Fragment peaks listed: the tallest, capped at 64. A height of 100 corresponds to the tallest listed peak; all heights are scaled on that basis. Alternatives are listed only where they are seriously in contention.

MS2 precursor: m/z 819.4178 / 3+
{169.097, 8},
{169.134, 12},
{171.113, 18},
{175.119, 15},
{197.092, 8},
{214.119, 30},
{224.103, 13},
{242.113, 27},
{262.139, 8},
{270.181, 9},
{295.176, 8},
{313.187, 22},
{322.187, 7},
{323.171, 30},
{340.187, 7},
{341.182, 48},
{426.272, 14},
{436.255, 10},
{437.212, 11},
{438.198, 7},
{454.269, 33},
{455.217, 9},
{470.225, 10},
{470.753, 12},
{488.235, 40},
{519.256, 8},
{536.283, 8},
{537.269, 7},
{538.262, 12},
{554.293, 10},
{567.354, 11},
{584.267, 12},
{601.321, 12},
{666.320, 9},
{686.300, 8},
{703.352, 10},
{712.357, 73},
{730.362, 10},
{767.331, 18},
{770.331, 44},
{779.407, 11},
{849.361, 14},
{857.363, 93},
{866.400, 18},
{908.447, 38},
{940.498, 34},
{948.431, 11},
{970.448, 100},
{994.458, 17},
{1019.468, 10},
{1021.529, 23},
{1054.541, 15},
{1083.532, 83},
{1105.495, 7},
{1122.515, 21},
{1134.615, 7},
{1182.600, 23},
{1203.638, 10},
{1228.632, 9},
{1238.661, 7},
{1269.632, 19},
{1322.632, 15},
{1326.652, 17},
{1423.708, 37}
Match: HNIVSDIELISIQQVNDAYER
Match confidence: 0.99
Mass error: -1.1 ppm; Share of listed intensity explained: 18%; Cleavages seen: 11 of 20; Neutral mass: 2455.232 Da; Order taken from the database: H1-D6, S11-I12, N16-D17, A18-E20
What each peak is: 908.447 (b8+) | 1021.529 (b9+) | 1122.515 (y9+) | 767.331 (y6+) | 866.400 (y7+) | 994.458 (y8+) | 1322.632 (y11+) | 175.119 (y1+) | 538.262 (y4+) | 779.407 (b7+) | 1203.638 (b11-H2O+) | 666.320 (b6+) | 1228.632 (p++) | 1105.495 (y9-NH3+) | 1134.615 (b10+)

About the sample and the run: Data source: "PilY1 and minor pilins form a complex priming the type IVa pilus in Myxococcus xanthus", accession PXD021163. The analysed material came from Myxococcus xanthus DK 1622. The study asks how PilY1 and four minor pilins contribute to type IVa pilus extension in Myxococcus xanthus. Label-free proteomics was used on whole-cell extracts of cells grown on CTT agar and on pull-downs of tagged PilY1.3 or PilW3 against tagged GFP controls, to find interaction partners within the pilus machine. The proteins had been digested by trypsin. Instrument of acquisition: Q Exactive.